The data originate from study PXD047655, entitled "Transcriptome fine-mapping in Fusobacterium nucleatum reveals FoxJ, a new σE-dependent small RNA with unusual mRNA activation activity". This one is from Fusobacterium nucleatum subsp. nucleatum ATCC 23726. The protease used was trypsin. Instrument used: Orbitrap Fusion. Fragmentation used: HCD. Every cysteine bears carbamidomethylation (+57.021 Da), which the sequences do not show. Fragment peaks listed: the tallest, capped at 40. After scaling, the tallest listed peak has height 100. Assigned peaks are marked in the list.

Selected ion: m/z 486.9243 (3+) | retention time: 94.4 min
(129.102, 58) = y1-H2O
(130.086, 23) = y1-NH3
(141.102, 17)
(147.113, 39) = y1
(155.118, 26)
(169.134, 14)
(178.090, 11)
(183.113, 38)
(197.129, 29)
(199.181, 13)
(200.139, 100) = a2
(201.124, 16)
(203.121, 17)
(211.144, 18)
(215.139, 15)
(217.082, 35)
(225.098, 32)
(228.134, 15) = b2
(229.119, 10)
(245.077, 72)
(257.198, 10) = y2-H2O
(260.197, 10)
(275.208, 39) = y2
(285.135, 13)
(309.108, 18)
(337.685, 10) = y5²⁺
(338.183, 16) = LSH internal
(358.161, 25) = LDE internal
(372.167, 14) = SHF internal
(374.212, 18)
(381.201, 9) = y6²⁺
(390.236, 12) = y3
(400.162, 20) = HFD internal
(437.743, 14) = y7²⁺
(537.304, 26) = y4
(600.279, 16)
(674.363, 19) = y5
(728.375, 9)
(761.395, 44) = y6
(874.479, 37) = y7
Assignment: NLDEILSHFDKK (0.99)
Modifications: none
Mass error: -0.3 ppm
From protein: Chromosomal replication initiator DnaA (HMPREF0397_1509, D5RE74)
Location: 562-573
Precursor neutral mass: 1457.751 Da
Residues whose order the peaks leave open: N1-L2, D3-I5